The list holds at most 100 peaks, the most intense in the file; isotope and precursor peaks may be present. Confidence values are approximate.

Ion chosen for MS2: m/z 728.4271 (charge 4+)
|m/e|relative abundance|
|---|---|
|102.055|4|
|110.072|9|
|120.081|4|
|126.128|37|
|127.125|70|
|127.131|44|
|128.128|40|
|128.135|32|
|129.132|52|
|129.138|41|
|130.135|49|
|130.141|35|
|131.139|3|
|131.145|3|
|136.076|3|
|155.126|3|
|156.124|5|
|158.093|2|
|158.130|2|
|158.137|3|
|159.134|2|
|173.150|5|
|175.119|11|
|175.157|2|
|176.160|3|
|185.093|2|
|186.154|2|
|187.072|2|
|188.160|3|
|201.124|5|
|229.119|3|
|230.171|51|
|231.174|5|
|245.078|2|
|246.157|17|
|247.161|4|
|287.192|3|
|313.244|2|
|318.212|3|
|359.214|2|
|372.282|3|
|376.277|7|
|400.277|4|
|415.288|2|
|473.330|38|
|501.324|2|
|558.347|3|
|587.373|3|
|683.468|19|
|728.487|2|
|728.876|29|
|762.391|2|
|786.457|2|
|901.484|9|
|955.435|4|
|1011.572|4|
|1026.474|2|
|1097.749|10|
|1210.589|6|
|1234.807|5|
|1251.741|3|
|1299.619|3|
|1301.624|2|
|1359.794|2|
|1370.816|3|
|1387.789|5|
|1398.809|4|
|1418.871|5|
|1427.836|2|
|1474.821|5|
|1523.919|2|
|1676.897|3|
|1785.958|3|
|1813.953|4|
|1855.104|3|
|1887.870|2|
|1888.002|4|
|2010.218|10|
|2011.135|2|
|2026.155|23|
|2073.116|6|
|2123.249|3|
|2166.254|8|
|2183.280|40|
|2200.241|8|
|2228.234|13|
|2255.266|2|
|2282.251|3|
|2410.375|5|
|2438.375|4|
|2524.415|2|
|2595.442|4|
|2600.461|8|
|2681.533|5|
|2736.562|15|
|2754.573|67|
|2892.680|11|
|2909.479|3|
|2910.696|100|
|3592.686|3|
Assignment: [+229.1629]-GITGVEDK[+229.1629]ESW[+15.9949]HGK[+229.1629]PLPK[+229.1629]
Estimated confidence: probable, 90%
Mods: a TMT 6/10/11-plex tag on the N-terminus, a TMT 6/10/11-plex tag on K8, oxidation on W11, a TMT 6/10/11-plex tag on K14 and a TMT 6/10/11-plex tag on K18
Elemental formula: C121[13C]16H220N28[15N]4O36
Theoretical neutral mass: 2909.6786 Da
Mass error: +0.2 ppm
Share of listed intensity explained: 66%
Cleavages seen: 13 of 17
Fragment matches:
376.277: y1
473.330: y2
683.468: y4
1097.749: y6
1234.807: y7
1523.919: y9
2010.218: y11
2410.375: y15
287.192: b1
400.277: b2
501.324: b3
558.347: b4
786.457: b6
901.484: b7
1387.789: b9
1474.821: b10
1676.897: b11
1813.953: b12
2228.234: b14
2438.375: b16
372.282: a2
1359.794: a9
1785.958: a12
2200.241: a14
2910.696: p
102.055: imm(E)
110.072: imm(H)
230.171: tag ion
126.128: reporter
127.125: reporter
127.131: reporter
128.128: reporter
128.135: reporter
129.132: reporter
129.138: reporter
130.135: reporter
130.141: reporter
131.139: reporter
131.145: reporter
231.174: tag ion M+1

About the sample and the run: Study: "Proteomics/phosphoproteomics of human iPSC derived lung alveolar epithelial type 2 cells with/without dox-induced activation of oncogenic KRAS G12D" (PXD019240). The biological material was derived from Homo sapiens. The peptides come from proteins digested with trypsin. Source instrument: Q Exactive HF-X. These are deconvoluted peaks, so an ion of higher charge, the precursor included, can appear at its 1+ m/z.